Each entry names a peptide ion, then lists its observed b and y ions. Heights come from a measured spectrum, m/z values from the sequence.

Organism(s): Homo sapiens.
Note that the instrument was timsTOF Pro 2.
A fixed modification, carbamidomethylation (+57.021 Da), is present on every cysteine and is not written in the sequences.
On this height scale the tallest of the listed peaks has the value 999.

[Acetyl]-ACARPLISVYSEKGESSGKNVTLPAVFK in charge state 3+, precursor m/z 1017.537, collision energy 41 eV
294.181:553 (y(2))
501.224:410 (b(4))
561.340:392 (y(5))
674.424:428 (y(6))
759.393:606 (b(13)^2)
1010.545:999 (b(9))
1021.034:178 (y(19)^2)
1032.015:375 (b(19)^2)
1389.683:196 (b(12))
1517.778:464 (b(13))
1533.827:749 (y(15))

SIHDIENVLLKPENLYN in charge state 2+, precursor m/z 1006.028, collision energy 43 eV
338.182:178 (b(3))
566.293:410 (b(5))
695.336:999 (b(6))
749.346:874 (y(6))
809.379:375 (b(7))
877.441:196 (y(7))
990.525:178 (y(8))
1021.531:963 (b(9))
1103.609:392 (y(9))
1134.615:392 (b(10))
1262.710:500 (b(11))
1316.721:375 (y(11))

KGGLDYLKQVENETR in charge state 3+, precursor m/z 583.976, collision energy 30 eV
276.167:715 (y(2))
324.651:522 (y(5)^2)
471.256:999 (b(5))
502.262:636 (y(8)^2)
519.252:500 (y(4))
551.816:715 (b(10)^2)
634.320:238 (b(6))
640.336:375 (y(10)^2)
648.295:250 (y(5))
747.363:454 (y(6))
747.404:568 (b(7))
788.404:443 (b(14)^2)
811.413:238 (y(14)^2)
1003.517:284 (y(8))

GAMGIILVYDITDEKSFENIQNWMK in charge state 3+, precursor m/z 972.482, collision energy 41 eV
317.128:593 (b(4))
430.212:728 (b(5))
464.233:531 (y(3))
543.296:728 (b(6))
656.380:395 (b(7))
706.334:114 (y(5))
712.853:999 (y(11)^2)
755.448:260 (b(8))
777.375:250 (y(12)^2)
819.418:270 (y(6))
834.888:624 (y(13)^2)
885.412:427 (y(14)^2)
918.512:302 (b(9))
933.461:333 (y(7))
941.954:208 (y(15)^2)
999.467:104 (y(16)^2)
1062.504:239 (y(8))
1080.999:479 (y(17)^2)
1130.533:635 (y(18)^2)
1187.075:270 (y(19)^2)
1209.572:427 (y(9))
1243.617:697 (y(20)^2)
1247.670:354 (b(12))
1300.159:718 (y(21)^2)
1328.670:395 (y(22)^2)
1424.699:104 (y(11))
1553.742:104 (y(12))

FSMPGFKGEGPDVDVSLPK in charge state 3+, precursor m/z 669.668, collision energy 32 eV
244.166:985 (y(2))
357.250:904 (y(3))
366.148:526 (b(3))
436.740:324 (y(8)^2)
485.266:594 (y(9)^2)
543.350:810 (y(5))
658.377:472 (y(6))
744.391:162 (y(14)^2)
757.445:567 (y(7))
772.901:324 (y(15)^2)
821.428:661 (y(16)^2)
872.472:999 (y(8))
886.948:297 (y(17)^2)
930.464:283 (y(18)^2)
1026.547:567 (y(10))

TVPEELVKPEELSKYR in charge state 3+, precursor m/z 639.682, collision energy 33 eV
338.182:309 (y(2))
511.269:852 (y(8)^2)
553.309:353 (y(4))
575.317:309 (y(9)^2)
666.393:514 (y(5))
681.393:881 (y(11)^2)
745.914:999 (y(12)^2)
795.436:162 (y(6))
810.436:676 (y(13)^2)
858.962:411 (y(14)^2)
908.496:485 (y(15)^2)
1021.531:705 (y(8))

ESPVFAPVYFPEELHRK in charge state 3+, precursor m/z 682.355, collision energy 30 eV
454.751:999 (y(7)^2)
528.285:458 (y(8)^2)
560.271:416 (b(5))
707.878:416 (y(11)^2)
743.396:895 (y(12)^2)
811.442:520 (y(6))
816.930:999 (y(13)^2)
908.495:500 (y(7))
914.991:458 (y(15)^2)
1317.695:270 (y(10))

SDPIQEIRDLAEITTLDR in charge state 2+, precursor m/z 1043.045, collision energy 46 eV
290.146:874 (y(2))
403.230:853 (y(3))
605.325:270 (y(5))
670.304:999 (b(6))
783.388:645 (b(7))
1031.573:250 (y(9))
1054.516:208 (b(9))
1302.701:749 (y(11))

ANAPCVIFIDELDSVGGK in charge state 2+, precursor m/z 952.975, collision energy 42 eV
186.087:378 (b(2))
257.124:280 (b(3))
354.177:597 (b(4))
447.256:122 (y(5))
514.208:292 (b(5))
562.283:390 (y(6))
613.276:658 (b(6))
675.367:171 (y(7))
726.360:707 (b(7))
804.410:536 (y(8))
873.429:122 (b(8))
919.437:999 (y(9))
986.513:548 (b(9))
1032.521:487 (y(10))
1179.589:975 (y(11))
1292.673:487 (y(12))
1343.666:305 (b(12))
1391.742:548 (y(13))
1644.794:305 (b(15))
1648.825:305 (y(15))

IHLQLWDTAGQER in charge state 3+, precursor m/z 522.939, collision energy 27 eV
251.150:435 (b(2))
364.234:76 (b(3))
432.220:198 (y(3))
453.745:191 (b(7)^2)
489.242:999 (y(4))
492.293:221 (b(4))
560.279:236 (y(5))
605.377:656 (b(5))
661.326:663 (y(6))
776.353:640 (y(7))
906.483:183 (b(7))
962.433:168 (y(8))

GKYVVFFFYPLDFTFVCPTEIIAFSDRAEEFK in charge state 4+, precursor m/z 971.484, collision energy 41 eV
294.181:404 (y(2))
349.187:321 (b(3))
423.224:547 (y(3))
448.255:250 (b(4))
547.324:380 (b(5))
576.300:392 (b(9)^2)
600.288:131 (y(10)^2)
623.304:404 (y(5))
624.826:274 (b(10)^2)
694.392:392 (b(6))
713.372:666 (y(12)^2)
738.882:701 (b(12)^2)
779.405:476 (y(6))
812.416:511 (b(13)^2)
828.417:131 (y(14)^2)
841.461:238 (b(7))
876.944:714 (y(15)^2)
936.474:476 (b(15)^2)
956.959:416 (y(16)^2)
981.464:333 (y(8))
988.529:285 (b(8))
1006.493:892 (y(17)^2)
1080.027:559 (y(18)^2)
1128.532:155 (y(9))
1130.551:523 (y(19)^2)
1151.592:440 (b(9))
1199.569:321 (y(10))
1204.086:999 (y(20)^2)
1261.599:892 (y(21)^2)
1312.653:547 (y(11))
1318.141:131 (y(22)^2)
1366.667:119 (y(23)^2)
1451.732:131 (b(24)^2)
1476.756:131 (b(12))
1623.825:155 (b(13))

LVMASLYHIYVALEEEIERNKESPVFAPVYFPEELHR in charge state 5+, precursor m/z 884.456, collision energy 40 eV
344.200:328 (b(3))
390.704:950 (y(6)^2)
415.237:182 (b(4))
425.262:251 (y(3))
464.238:384 (y(7)^2)
502.269:468 (b(5))
545.769:412 (y(8)^2)
554.305:70 (y(4))
595.304:70 (y(9)^2)
596.315:349 (b(10)^2)
615.353:70 (b(6))
643.830:342 (y(10)^2)
645.849:433 (b(11)^2)
679.349:161 (y(11)^2)
681.368:70 (b(12)^2)
683.347:328 (y(5))
780.400:999 (y(6))
866.953:286 (b(15)^2)
894.459:84 (y(15)^2)
927.468:293 (y(7))
1028.560:230 (b(9))
1052.537:182 (b(18)^2)
1090.532:398 (y(8))
1130.588:175 (b(19)^2)
1187.609:168 (b(20)^2)
1189.600:307 (y(9))
1191.623:77 (b(10))
1286.653:524 (y(10))
1290.692:147 (b(11))
1357.690:70 (y(11))
1359.694:154 (b(23)^2)
1474.813:154 (b(13))
1566.807:182 (b(27)^2)
1603.855:154 (b(14))

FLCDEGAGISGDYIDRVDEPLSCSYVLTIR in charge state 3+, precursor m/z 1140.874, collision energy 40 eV
389.251:128 (y(3))
502.335:128 (y(4))
536.217:500 (b(4))
601.403:704 (y(5))
654.853:141 (y(11)^2)
665.260:333 (b(5))
719.374:346 (y(12)^2)
764.466:448 (y(6))
851.499:166 (y(7))
934.928:154 (b(17)^2)
963.424:384 (b(9))
1157.573:128 (y(19)^2)
1186.084:141 (y(20)^2)
1205.547:512 (b(22)^2)
1229.600:589 (y(21)^2)
1286.142:999 (y(22)^2)
1308.698:128 (y(11))
1314.652:282 (y(23)^2)
1350.171:128 (y(24)^2)
1378.682:282 (y(25)^2)
1516.686:282 (b(27)^2)
1580.732:410 (y(28)^2)

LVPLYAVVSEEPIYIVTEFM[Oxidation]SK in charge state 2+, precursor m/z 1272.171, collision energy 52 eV
381.180:741 (y(3))
657.291:999 (y(5))
657.397:354 (b(6))
756.465:322 (b(7))
857.407:870 (y(7))
1472.734:709 (y(12))